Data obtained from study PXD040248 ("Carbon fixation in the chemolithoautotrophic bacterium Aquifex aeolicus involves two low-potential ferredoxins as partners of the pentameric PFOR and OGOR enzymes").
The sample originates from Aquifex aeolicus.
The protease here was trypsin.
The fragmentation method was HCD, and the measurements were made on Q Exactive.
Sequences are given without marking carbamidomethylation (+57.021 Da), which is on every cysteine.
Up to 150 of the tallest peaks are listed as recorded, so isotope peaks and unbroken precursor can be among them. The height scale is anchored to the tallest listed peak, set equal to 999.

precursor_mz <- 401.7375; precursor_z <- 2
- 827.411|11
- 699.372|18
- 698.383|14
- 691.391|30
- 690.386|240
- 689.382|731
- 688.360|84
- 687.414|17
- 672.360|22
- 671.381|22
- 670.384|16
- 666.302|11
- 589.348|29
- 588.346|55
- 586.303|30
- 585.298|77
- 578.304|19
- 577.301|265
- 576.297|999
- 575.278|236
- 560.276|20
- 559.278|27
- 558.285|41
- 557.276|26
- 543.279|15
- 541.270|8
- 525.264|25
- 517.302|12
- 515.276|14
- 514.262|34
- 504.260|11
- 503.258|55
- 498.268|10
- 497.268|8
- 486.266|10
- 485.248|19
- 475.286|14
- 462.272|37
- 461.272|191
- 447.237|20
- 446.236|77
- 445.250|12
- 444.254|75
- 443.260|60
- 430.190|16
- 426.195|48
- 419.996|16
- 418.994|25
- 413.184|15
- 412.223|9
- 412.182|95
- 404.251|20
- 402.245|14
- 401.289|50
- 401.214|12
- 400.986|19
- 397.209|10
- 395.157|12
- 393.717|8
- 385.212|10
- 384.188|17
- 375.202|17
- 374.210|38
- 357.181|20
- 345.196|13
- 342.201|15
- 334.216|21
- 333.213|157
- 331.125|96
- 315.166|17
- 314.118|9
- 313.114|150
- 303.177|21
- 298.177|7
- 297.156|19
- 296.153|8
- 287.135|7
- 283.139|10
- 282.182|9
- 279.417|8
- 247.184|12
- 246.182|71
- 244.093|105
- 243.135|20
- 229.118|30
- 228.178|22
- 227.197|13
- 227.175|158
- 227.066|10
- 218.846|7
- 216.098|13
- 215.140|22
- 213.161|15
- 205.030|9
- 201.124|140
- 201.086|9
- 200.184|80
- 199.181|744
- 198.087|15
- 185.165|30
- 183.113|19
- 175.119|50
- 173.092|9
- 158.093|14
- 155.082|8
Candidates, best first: {"LLDQSVK": "99%"}
Modifications: none | Formula: C35H63N9O12 | Precursor error: +1.0 ppm | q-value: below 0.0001 | Protein match: Small ribosomal subunit protein uS10 (rpsJ, O66430) | Residues: 17-23 | Taxon: Aquifex aeolicus | Stretches of unproven order: V6-K7
Peak assignments: y2 (246.182), y3 (333.213), y4 (461.272), y5 (576.297), y6 (689.382), y6^2+ (345.196), b2 (227.175), b3 (342.201), y4-18 (443.260), y5-18 (558.285), y5-17 (559.278), y6-17 (672.360), a2 (199.181), internal-QS-18 (198.087), internal-LD-28 (201.124), internal-QS (216.098), internal-LD (229.118), internal-DQ (244.093), internal-QSV-18 (297.156), internal-DQS-18 (313.114), internal-QSV (315.166), internal-DQS (331.125), internal-DQSV (430.190), a2 iso1 (200.184), b2 iso1 (228.178), y2 iso1 (247.184), internal-DQS-18 iso1 (314.118), y3 iso1 (334.216), y4 iso1 (462.272), y5-17 iso1 (560.276), y5 iso1 (577.301), y5 iso2 (578.304), y6 iso1 (690.386), y6 iso2 (691.391)